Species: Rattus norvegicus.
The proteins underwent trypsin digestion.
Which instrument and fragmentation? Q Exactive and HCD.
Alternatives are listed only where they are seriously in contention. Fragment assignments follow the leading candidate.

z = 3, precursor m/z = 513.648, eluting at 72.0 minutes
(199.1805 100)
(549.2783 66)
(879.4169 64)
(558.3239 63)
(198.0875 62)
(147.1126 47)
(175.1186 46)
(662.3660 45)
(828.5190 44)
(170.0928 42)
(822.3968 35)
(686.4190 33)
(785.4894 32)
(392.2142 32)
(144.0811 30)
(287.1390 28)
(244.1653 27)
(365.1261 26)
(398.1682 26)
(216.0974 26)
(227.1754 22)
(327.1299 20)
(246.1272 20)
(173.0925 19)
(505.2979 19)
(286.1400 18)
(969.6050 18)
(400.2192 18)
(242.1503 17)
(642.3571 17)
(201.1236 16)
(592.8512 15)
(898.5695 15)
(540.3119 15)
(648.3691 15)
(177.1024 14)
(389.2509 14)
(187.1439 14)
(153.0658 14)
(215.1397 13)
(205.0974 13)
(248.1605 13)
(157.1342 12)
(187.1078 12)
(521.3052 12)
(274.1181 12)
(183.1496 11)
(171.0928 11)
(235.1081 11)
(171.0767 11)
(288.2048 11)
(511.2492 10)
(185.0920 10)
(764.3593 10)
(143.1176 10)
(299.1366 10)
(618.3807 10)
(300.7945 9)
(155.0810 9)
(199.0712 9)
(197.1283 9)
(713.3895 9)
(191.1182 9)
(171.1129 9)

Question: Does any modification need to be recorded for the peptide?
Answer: Nope.

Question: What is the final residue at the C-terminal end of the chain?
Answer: Lysine, written K.

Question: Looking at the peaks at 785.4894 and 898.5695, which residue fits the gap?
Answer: The interval measures 113.0801 and matches leucine or isoleucine (L/I), residue mass 113.0841.

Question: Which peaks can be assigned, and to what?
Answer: 147.1126 is y1, 558.3239 is y6, 686.4190 is y7, 785.4894 is y8, 898.5695 is y9, 969.6050 is y10, 592.8512 is y13^2, 227.1754 is b2, 540.3119 is y6-H2O, 648.3691 is y14-NH3^2, 199.1805 is a2, 198.0875 is internal SGA-H2O, 216.0974 is internal SGA

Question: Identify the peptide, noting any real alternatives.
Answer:
1. LLQSGAALVKPGASVK [99%]